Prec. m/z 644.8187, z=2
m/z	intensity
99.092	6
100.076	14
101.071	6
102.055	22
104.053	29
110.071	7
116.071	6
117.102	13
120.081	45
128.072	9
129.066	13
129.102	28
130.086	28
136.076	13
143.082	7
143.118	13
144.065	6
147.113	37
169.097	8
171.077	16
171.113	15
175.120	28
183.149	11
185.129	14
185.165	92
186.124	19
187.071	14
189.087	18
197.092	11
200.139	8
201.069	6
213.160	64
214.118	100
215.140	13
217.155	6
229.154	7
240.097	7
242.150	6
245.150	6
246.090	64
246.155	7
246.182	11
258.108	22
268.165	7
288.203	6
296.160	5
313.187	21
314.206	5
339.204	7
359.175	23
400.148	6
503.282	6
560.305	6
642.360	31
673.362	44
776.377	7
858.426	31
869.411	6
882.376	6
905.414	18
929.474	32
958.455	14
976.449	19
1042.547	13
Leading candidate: VNVAECGGEALAR [near certain, 99%]
Share of listed intensity explained: 28%
Measured neutral mass: 1287.623 Da
Order taken from the database: V1-N2, G7-L11
Explained peaks:
| m/z | ion |
|---|---|
| 175.120 | y1 +R |
| 246.155 | y2 +A |
| 673.362 | y7 |
| 776.377 | y8 +C |
| 905.414 | y9 +E |
| 976.449 | y10 +A |
| 214.118 | b2 +VN |
| 313.187 | b3 +V |
| 197.092 | b2-NH3 |
| 296.160 | b3-NH3 |
| 186.124 | a2 |
| 240.097 | internal GEA-H2O |
| 258.108 | internal GEA |
| 102.055 | E immonium |

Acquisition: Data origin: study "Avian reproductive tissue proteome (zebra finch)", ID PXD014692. The sample comes from Taeniopygia guttata. Sample details: run type: fraction series; extract: RIPA buffer protein extract, SDS-PAGE in-gel tryptic digest. The sample was digested using trypsin. Note that the data were acquired on Q Exactive with HCD fragmentation.